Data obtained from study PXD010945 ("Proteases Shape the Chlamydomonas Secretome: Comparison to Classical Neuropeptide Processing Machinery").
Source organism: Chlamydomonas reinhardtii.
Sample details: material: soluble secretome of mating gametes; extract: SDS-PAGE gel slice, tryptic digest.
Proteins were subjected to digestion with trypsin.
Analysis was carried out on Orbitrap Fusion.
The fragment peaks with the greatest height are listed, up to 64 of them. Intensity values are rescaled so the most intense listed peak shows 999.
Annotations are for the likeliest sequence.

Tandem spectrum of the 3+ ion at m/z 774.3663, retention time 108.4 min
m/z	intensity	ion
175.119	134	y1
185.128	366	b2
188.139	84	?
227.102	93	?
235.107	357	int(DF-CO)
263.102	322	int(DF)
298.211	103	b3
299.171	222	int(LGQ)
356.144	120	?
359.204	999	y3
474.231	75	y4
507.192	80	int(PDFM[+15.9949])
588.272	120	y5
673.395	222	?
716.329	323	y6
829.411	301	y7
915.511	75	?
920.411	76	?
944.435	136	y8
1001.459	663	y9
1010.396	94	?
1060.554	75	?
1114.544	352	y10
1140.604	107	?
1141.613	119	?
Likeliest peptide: ALLGQPDFM[+15.9949]AM[+15.9949]LGDIQNDPSR
Reliability: 0.99
Mods: oxidation on M9 and oxidation on M11; Chemical formula: C98H157N27O34S2; Theoretical neutral mass: 2320.0828 Da; Mass error: -2.5 ppm; Intensity explained: 81%; Protein match: STI1 domain-containing protein (CHLRE_03g189950v5, A0A2K3DY96); Neutral mass: 2320.077 Da; Residues whose order the peaks leave open: A1-L2, G4-M11, P19-S20